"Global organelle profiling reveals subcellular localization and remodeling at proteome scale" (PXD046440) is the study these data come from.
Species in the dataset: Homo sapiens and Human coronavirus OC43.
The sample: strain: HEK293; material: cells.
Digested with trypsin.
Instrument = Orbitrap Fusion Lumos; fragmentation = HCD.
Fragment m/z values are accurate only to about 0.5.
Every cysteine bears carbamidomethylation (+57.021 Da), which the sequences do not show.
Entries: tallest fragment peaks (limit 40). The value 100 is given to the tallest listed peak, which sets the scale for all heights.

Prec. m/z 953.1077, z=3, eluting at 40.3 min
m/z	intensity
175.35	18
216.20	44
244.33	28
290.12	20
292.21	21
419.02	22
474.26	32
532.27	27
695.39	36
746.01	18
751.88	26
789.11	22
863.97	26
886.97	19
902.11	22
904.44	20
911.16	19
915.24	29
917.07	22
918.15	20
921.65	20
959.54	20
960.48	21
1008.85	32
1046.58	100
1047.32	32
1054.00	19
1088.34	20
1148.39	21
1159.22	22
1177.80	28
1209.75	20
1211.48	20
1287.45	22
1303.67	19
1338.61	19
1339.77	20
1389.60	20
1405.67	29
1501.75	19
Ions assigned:
| m/z | ion |
|---|---|
| 175.35 | y1 +R |
| 290.12 | y2 +D |
| 419.02 | y3 +E |
| 532.27 | y4 +L |
| 959.54 | y8 |
| 1046.58 | y9 +S |
| 1209.75 | y10 +Y |
| 1338.61 | y11 +E |
| 911.16 | y16^2+ |
| 216.20 | b2 +SQ |
| 1405.67 | b13 |
| 746.01 | y13-18^2+ |
Proposed sequence: SQSEYKPDTPQSGLEYSGIQELEDR picked at isotope +1 - 0.85; other - 0.15
Elemental formula: C121H186N32O48; Theoretical neutral mass: 2855.3097 Da; Share of listed intensity explained: 35%; Protein match: Serine/threonine-protein kinase N2 (PKN2, Q16513); Residues: 620-644; Protein's organism: Homo sapiens; Precursor neutral mass: 2856.301 Da (M+1 peak)